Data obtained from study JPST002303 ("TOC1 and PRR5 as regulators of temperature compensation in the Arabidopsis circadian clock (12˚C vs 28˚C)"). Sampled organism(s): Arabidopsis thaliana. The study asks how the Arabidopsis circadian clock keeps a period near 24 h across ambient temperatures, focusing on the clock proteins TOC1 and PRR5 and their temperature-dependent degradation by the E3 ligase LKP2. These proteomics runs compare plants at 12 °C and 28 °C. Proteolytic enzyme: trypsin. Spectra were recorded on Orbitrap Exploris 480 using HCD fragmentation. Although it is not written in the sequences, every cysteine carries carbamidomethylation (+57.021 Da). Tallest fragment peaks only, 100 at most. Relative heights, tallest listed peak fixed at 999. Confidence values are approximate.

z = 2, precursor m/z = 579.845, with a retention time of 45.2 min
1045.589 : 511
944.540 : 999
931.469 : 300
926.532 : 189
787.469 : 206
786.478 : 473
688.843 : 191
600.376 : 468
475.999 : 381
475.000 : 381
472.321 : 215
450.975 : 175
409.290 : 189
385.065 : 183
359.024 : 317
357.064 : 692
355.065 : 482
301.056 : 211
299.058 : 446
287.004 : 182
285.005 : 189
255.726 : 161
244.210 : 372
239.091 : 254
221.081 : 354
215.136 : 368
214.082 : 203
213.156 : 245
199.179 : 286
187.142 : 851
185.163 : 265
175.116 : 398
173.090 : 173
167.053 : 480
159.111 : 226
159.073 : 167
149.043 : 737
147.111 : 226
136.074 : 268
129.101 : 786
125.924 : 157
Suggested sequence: LTGTSVQILAR
Certainty: high
Modified residues: none
Elemental formula: C50H91N15O16
Calculated mass: 1157.6768 Da
Explained intensity: 31%
Bonds covered: 6 of 10
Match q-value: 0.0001
Measured neutral mass: 1157.675 Da
Fragment assignments:
ion	m/z
y1	175.116
a2	187.142
b2	215.136
y4	472.321
y5	600.376
y7	786.478
y9-H2O	926.532
y9	944.540
y10	1045.589